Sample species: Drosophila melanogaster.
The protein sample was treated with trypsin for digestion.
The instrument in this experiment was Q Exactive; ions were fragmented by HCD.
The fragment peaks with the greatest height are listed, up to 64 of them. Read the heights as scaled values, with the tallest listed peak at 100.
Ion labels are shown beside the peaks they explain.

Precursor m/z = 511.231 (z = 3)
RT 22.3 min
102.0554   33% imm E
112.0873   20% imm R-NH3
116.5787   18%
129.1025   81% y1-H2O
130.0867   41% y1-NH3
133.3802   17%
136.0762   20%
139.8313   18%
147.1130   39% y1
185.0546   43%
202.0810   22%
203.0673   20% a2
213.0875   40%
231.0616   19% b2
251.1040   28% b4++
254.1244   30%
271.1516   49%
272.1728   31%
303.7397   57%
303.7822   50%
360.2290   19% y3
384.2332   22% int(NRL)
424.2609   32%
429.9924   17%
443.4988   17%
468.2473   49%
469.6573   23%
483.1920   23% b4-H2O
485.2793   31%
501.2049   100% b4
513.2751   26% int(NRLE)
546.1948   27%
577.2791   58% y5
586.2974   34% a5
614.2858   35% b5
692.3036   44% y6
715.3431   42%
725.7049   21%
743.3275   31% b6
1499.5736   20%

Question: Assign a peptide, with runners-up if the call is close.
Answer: DDNRLEPDGC[Carbamidomethyl]NVK, probability 0.99

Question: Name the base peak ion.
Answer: m/z 501.2049 is due to b4, that is, the first 4 residues (DDNR), charge 1+.